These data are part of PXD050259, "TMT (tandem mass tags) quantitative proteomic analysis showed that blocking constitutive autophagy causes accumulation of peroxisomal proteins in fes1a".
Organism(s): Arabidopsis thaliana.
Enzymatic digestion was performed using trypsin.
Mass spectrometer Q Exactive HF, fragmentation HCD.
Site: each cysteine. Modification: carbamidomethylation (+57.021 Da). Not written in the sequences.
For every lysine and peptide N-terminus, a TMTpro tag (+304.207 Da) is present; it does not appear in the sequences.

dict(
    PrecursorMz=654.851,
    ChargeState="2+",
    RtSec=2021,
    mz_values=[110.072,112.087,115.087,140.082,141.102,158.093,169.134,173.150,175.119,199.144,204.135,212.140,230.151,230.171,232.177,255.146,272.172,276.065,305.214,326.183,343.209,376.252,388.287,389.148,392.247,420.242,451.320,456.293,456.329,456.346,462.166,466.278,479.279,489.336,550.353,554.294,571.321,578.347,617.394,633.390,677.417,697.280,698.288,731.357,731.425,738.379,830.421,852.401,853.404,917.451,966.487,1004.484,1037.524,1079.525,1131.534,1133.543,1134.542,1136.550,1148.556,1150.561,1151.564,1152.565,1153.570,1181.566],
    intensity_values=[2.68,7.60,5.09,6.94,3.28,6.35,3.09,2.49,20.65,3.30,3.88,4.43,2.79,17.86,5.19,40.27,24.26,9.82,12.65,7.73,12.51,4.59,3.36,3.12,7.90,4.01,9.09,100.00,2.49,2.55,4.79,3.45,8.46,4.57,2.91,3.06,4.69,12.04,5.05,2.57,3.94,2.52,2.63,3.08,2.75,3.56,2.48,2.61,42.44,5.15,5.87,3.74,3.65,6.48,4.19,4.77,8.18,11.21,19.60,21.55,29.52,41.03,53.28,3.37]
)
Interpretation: SSVCDIAPR [firm, 99%]
Modifications: only the fixed ones | Monoisotopic mass: 1307.6828 Da | Intensity explained: 52% | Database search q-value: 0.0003 | Observed mass: 1307.687 Da
Annotation: y4 = 456.29 | b5 = 853.40 | y2-NH3 = 255.15 | y2 = 272.17 | y1 = 175.12 | tag ion = 305.21 | y3 = 343.21 | b3 = 578.35 | int. CD = 276.07 | b2 = 479.28 | b1 = 392.25 | y3-NH3 = 326.18 | Imm-R-NH3 = 112.09 | y1-NH3 = 158.09 | b6 = 966.49 | y8 = 917.45 | int. SVCD = 462.17 | y5 = 571.32 | b7 = 1037.52 | b4 = 738.38 | int. CDI = 389.15 | y6 = 731.36 | y5-NH3 = 554.29 | a3 = 550.35 | y7 = 830.42